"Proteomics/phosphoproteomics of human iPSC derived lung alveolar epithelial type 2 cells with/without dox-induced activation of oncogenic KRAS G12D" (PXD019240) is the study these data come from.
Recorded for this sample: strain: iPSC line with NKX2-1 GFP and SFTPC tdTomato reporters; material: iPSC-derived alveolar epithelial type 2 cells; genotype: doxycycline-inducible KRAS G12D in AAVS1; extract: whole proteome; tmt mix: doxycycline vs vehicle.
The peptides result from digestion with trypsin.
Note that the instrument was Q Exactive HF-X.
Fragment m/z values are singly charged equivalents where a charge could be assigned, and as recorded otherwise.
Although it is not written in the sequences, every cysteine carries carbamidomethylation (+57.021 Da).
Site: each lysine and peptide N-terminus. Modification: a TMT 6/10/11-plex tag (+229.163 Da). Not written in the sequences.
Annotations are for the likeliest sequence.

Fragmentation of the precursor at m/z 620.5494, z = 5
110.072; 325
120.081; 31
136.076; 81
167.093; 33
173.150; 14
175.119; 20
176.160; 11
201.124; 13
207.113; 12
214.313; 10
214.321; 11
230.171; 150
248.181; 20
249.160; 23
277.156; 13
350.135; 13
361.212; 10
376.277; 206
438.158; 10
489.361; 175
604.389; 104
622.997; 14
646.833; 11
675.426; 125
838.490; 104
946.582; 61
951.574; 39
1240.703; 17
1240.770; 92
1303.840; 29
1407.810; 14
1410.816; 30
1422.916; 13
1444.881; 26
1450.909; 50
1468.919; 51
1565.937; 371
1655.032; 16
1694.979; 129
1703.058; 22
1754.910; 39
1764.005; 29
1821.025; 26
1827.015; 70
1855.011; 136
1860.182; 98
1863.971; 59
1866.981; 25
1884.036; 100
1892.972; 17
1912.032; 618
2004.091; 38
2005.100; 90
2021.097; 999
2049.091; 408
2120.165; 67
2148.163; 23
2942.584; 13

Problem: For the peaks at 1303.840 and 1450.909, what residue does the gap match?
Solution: Observed 147.069, residue mass 147.068, matched to phenylalanine (F).

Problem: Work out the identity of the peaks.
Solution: imm H (110.07), imm F (120.08), imm Y (136.08), cleaved tag (230.17), internal-LY-CO (249.16), internal-LY (277.16), internal-YAD (350.14), b1 (361.21), y1 (376.28), y2 (489.36), y3 (604.39), y4 (675.43), y5 (838.49), b4 (946.58), y6 (951.57), b5 (1303.84), a6 (1422.92), b6 (1450.91), b7 (1565.94), b8 (1694.98), a9 (1827.02), b9 (1855.01), a10 (1884.04), b10 (1912.03), a11 (2021.10), b11 (2049.09), a12 (2120.17), b12 (2148.16)

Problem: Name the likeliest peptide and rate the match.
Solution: MLKDKFN[+0.9840]ECGHVLYADIK
Reliability: 98%

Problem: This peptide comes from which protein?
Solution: Heterogeneous nuclear ribonucleoprotein M (HNRNPM, P52272), residues 668 to 685.

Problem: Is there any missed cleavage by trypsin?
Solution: Yes: after K3 and K5 (2 in all).

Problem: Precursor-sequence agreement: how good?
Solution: The calculated m/z comes out at 620.5496, for an error of -0.3 ppm.

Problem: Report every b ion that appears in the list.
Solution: b1, b4, b5, b6, b7, b8, b9, b10, b11 and b12.